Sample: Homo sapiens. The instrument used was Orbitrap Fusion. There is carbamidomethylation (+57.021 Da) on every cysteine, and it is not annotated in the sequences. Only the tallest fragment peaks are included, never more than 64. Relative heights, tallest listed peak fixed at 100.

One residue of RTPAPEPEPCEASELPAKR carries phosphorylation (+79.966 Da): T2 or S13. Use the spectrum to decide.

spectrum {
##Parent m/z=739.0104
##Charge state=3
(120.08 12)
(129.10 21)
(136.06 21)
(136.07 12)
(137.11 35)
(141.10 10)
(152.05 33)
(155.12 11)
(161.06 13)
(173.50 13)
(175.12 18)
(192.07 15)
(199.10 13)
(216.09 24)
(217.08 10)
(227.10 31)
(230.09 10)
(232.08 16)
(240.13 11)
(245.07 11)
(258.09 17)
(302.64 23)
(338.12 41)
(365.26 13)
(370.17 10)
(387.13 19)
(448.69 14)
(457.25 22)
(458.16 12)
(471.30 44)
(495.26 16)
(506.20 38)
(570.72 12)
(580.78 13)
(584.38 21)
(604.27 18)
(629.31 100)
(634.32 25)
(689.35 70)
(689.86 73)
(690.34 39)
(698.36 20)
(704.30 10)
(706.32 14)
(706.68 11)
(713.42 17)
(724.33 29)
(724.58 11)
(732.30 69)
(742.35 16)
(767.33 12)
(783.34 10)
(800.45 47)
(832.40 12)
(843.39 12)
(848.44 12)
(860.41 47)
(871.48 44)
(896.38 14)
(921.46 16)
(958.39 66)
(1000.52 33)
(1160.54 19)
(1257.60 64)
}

It sits on T2: RT[+79.9663]PAPEPEPCEASELPAKR. The observation of y11^2 at 629.31, b6 at 732.30 and b8 at 958.39 is consistent with T2 and inconsistent with S13.

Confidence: high
Peaks accounted for:
* 175.12 = y1
* 471.30 = y4
* 584.38 = y5
* 713.42 = y6
* 800.45 = y7
* 871.48 = y8
* 1000.52 = y9
* 1160.54 = y10
* 580.78 = y10^2
* 1257.60 = y11
* 629.31 = y11^2
* 742.35 = y13^2
* 338.12 = b2
* 506.20 = b4
* 732.30 = b6
* 958.39 = b8
* 634.32 = b6-98
* 860.41 = b8-98
* 767.33 = b14-98^2
* 704.30 = a6
* 199.10 = int. PE-28
* 217.08 = int. SE
* 227.10 = int. PE
* 230.09 = int. PC-28
* 258.09 = int. PC
* 387.13 = int. EPC
* 458.16 = int. PCEA